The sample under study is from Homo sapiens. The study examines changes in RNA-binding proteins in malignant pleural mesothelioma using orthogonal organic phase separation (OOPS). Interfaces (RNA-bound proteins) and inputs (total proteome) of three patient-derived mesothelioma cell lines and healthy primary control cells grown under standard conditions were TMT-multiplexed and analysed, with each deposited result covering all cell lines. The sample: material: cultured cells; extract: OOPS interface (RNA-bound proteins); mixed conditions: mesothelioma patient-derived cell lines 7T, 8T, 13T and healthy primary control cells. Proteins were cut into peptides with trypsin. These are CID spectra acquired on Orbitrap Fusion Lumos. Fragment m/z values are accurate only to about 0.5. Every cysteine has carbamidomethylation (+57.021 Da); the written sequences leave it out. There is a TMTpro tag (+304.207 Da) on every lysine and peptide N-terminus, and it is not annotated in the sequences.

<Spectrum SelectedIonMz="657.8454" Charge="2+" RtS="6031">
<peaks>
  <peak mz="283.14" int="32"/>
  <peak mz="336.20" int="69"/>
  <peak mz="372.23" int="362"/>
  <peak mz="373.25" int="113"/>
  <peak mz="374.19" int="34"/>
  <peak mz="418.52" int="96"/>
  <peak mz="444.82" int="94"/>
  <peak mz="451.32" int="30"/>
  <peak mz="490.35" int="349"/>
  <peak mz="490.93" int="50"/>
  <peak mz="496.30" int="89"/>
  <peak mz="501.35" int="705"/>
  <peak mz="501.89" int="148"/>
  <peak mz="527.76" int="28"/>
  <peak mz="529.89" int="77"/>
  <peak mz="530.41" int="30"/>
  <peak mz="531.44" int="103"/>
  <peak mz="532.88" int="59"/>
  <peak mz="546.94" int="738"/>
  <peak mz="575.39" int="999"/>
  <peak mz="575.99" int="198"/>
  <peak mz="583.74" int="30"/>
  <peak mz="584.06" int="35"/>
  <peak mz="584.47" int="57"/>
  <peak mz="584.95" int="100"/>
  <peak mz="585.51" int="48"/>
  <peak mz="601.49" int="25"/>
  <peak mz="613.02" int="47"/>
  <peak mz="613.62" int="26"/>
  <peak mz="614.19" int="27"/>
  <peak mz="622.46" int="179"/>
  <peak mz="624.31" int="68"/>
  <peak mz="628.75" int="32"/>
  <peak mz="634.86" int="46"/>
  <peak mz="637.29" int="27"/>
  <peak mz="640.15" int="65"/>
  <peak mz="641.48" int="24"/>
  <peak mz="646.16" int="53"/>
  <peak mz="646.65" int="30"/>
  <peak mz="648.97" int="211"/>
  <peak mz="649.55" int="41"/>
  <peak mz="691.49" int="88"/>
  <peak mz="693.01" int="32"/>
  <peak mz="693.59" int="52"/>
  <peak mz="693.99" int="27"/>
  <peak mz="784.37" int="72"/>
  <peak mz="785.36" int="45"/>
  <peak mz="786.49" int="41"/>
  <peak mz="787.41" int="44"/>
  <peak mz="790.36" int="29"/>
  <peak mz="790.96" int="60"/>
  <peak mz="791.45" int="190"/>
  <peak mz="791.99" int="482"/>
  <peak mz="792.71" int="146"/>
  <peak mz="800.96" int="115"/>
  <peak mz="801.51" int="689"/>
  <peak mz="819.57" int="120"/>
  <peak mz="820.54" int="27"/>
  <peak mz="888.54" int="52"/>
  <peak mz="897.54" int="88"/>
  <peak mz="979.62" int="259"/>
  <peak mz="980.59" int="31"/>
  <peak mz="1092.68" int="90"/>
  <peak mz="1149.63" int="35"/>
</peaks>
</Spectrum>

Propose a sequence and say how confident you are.
LLCQCLGF
Assignment confidence: 99%
Alternative assignments: n/a

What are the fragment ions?
336.20  y3
418.52  b1
496.30  y4
531.44  b2
624.31  y5
648.97  precursor-H2O(2+)
691.49  b3
784.37  y6
785.36  y6 M+1
801.51  b4-H2O
819.57  b4
820.54  b4 M+1
897.54  y7
979.62  b5
980.59  b5 M+1
1092.68  b6
1149.63  b7